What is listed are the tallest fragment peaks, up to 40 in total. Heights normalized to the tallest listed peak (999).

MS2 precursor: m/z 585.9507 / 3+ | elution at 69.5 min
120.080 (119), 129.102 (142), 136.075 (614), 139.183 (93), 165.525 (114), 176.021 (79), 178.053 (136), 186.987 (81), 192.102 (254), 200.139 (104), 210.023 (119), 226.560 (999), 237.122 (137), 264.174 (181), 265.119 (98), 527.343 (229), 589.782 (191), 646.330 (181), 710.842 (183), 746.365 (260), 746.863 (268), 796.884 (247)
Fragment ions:
ion	m/z
imm(F)	120.080
imm(Y)	136.075
a2	237.122
y4^2	264.174
b2	265.119
y4	527.343
y9^2	589.782
y10^2	646.330
y11^2	710.842
y12^2	746.365
y12^2 13C	746.863
y13^2	796.884
Call: YTAELMEEFDVRPR
Chance of being right: 0.90
Chemical formula: C77H118N20O25S
Mass error: +0.3 ppm
Intensity explained: 56%
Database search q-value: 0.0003
Source protein: ABC transporter ATP-binding protein (CBS1_08010, A0ABX5QUR3)
Residues: 374-387
Organism: Fervidobacterium changbaicum
Measured neutral mass: 1754.830 Da
Residues the ladder does not order: M6-D10, V11-R14

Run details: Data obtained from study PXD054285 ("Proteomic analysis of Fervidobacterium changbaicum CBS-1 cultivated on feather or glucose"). organism=Fervidobacterium changbaicum. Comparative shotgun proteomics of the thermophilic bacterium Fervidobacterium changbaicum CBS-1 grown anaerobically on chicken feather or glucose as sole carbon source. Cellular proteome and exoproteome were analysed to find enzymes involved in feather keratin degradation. Sample conditions: strain: CBS-1; genome: CP026721. Proteolysis: trypsin. Acquisition was done on Orbitrap Exploris 480.